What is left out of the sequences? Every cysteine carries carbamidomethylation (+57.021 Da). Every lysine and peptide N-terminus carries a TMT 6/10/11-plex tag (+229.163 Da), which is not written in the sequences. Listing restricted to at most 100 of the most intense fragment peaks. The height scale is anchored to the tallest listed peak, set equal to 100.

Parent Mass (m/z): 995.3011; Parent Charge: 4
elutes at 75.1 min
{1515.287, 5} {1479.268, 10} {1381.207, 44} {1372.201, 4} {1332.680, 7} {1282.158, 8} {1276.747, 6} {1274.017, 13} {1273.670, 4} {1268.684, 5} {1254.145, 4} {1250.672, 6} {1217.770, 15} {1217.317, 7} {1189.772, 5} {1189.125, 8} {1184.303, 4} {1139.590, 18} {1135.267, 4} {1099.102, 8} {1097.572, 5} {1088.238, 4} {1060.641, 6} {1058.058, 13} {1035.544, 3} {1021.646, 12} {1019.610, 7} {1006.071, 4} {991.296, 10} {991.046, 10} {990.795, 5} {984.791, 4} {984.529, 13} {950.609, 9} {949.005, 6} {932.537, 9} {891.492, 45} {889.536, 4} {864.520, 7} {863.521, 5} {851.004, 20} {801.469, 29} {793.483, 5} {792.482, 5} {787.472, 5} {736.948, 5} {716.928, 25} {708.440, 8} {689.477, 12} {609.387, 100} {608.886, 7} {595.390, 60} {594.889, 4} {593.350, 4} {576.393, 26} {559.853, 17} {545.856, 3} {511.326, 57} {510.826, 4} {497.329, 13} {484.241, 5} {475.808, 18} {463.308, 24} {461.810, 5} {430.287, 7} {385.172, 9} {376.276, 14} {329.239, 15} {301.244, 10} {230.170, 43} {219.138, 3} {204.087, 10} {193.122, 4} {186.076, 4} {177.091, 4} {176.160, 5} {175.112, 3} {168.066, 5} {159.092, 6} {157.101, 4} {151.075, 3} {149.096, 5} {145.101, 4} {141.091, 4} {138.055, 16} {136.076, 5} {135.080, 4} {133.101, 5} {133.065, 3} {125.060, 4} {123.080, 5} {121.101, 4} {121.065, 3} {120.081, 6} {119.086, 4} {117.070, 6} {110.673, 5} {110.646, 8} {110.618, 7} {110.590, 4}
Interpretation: VTYKAPVPTGEVYFADSFDRGSLSGWILSK (99%)
Theoretical neutral mass: 3977.1547 Da | Mass error: +5.2 ppm | Explained intensity: 70% | Bond coverage: 23 of 29 | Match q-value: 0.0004 | Source protein: Calnexin (Canx, P35564) | Location: 59-88 | Neutral mass: 3977.175 Da | Stretches of unproven order: S17-D19, G21-L23, S24-W26
Matched peaks:
  120.081 imm F
  136.076 imm Y
  159.092 imm W
  230.170 tag ion
  301.244 a1
  329.239 b1
  376.276 y1
  385.172 internal-PTGE
  430.287 b2
  463.308 y2
  475.808 b4++
  484.241 internal-PTGEV
  511.326 b5++
  559.853 b6++
  576.393 y3
  593.350 b3
  609.387 b7++
  689.477 y4
  708.440 b9++
  716.928 y11++
  736.948 b10++
  801.469 b11++
  851.004 b12++
  891.492 y14++
  932.537 b13++
  949.005 y15++
  950.609 b4
  984.529 y16++
  990.795 prec-H2O++++
  991.046 prec-NH3++++
  991.296 prec-NH3++++ M+1
  1006.071 b14++
  1019.610 y7
  1021.646 b5
  1058.058 y17++
  1099.102 b16++
  1139.590 y18++
  1189.125 y19++
  1189.772 a7
  1217.317 y29+++
  1217.770 b7
  1273.670 b19++
  1276.747 y10
  1282.158 y21++
  1332.680 y22++
  1372.201 y23-H2O++
  1381.207 y23++
  1479.268 y25++
  1515.287 b24-NH3++

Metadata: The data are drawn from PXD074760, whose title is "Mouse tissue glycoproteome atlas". The material is from Mus musculus. This study builds a tissue-resolved N-glycoproteome and proteome atlas of adult male and female C57BL/6N mice across 19 tissues to find sex-linked glycosylation differences. For each tissue, digests from five male and five female mice plus a pooled reference were TMT11plex-labelled, then analysed as HILIC-enriched glycopeptide and unenriched peptide fractions. The sample: strain: C57BL/6N; material: small intestine; extract: glycopeptide enriched (ZIC-HILIC); sex: 5 male and 5 female mice plus pooled reference in one TMT set. Enzyme: trypsin. Instrument = Orbitrap Exploris 240; fragmentation = HCD.